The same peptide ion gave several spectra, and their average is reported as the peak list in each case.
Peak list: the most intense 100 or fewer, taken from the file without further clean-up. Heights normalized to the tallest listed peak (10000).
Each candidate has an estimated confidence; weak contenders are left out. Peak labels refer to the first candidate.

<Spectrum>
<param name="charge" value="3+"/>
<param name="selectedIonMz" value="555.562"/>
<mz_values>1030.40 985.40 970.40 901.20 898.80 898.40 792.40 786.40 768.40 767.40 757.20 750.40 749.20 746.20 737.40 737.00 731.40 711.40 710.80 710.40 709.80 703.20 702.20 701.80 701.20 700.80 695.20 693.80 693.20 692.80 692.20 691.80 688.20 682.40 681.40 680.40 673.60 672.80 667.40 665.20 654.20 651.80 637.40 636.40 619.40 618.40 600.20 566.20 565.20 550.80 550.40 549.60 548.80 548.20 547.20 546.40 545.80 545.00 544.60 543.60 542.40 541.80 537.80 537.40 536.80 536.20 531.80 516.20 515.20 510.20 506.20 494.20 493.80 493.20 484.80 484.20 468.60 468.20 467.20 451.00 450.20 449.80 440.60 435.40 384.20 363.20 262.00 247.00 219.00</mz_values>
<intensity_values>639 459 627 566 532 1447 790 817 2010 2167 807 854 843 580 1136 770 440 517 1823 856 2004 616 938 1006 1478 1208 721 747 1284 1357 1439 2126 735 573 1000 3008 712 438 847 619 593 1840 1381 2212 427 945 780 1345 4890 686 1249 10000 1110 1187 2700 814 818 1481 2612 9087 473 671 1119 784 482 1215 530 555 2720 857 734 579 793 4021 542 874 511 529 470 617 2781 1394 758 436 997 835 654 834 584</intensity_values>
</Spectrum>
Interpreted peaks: y3+ = 363.20, y5+ = 565.20, y6+ = 636.40, y9+ = 985.40, y9++ = 493.20, y13++ = 709.80, b2+ = 247.00, b4+ = 467.20, b6+ = 680.40, b9++ = 515.20, b12++ = 651.80, y5-H2O+ = 547.20, y6-H2O+ = 618.40, y7++ or b7++ = 384.20, y8++ or b8++ = 449.80, y7+ or b7+ = 767.40, y8+ or b8+ = 898.40, precursor-H2O+++ = 549.60, y5-H2O+ isotope = 548.20, y5+ isotope = 566.20
Peptide: DMGYNVSMMADSTSR
Estimated confidence: confident
Mods: none; Calculated mass: 1663.6640 Da; Explained intensity: 39%; Bonds covered: 6 of 14

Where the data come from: Origin (species): Danio rerio. Dissociation method: CID. Fragment masses are of low resolution, good to about 0.5 m/z.